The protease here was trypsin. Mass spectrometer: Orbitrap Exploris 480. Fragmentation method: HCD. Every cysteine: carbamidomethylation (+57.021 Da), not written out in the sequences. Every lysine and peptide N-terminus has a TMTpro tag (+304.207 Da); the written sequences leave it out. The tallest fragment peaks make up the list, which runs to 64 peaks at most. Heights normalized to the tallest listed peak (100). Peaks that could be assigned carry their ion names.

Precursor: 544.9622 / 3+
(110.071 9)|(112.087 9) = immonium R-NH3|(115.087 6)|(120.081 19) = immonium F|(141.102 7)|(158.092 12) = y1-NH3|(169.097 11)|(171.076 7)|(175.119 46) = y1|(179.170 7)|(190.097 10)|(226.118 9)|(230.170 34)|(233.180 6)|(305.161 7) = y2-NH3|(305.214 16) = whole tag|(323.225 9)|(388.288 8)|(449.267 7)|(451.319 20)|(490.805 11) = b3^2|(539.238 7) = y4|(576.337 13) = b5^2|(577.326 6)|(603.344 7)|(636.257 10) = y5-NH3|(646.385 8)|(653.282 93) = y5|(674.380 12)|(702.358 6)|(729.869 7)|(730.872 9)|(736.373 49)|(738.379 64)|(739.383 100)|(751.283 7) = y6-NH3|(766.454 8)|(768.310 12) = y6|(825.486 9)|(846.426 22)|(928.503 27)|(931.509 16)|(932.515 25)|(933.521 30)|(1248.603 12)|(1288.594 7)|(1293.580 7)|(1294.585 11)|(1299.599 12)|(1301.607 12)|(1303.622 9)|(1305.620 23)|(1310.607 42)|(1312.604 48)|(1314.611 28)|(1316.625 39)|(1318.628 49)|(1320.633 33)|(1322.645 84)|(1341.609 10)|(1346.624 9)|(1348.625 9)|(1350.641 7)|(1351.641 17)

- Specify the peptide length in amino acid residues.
  8 residues in total.

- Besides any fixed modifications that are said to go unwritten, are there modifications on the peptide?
  No, nothing to report.

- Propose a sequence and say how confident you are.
  QKDNGCFR
Confidence in the match: secure, 99%

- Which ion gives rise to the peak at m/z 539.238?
  m/z: 539.238 | Ion: y4 | Description: the last 4 residues (GCFR), charge 1+

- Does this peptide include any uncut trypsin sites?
  Missed sites: 1, after K2.